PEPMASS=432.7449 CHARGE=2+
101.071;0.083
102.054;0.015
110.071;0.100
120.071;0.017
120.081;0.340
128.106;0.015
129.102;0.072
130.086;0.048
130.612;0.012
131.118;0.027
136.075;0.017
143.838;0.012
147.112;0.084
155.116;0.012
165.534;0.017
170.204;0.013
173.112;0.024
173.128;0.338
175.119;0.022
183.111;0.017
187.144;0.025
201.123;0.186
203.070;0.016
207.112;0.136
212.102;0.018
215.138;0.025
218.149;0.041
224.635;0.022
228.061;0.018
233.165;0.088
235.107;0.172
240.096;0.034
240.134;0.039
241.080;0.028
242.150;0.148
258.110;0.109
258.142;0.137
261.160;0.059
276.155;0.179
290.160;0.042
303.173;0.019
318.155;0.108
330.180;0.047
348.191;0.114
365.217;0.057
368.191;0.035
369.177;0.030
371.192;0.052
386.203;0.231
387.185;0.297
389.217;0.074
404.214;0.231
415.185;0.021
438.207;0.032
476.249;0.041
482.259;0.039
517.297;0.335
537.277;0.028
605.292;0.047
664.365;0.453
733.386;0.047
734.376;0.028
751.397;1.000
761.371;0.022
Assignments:
y6: 751.397
y5: 664.365
imm F: 120.081
a2: 173.128
y4: 517.297
y3-NH3: 387.185
y3-H2O: 386.203
y3: 404.214
b2: 201.123
y2: 276.155
internal-SF: 235.107
internal-LQ: 242.150
y2-H2O: 258.142
internal-SF-CO: 207.112
b3: 348.191
internal-QE: 258.110
internal-FL-CO: 233.165
y1: 147.112
imm Q: 101.071
internal-FLQ: 389.217
y1-H2O: 129.102
internal-FL: 261.160
internal-LQE: 371.192
y1-NH3: 130.086
b3-H2O: 330.180
y6-H2O: 733.386
internal-SFLQ: 476.249
internal-QE-H2O: 240.096
y6-NH3: 734.376
b2-H2O: 183.111
imm E: 102.054
Top candidate: ISFLQEK, probability 99%
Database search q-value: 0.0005; Precursor neutral mass: 863.475 Da; Order taken from the database: none

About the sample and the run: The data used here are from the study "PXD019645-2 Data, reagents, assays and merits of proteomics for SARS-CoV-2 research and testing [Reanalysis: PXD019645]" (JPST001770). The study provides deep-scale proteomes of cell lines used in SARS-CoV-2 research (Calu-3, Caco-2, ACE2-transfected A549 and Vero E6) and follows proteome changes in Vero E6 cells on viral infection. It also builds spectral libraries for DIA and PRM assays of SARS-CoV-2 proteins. The protease here was trypsin. Instrument: Orbitrap Fusion Lumos.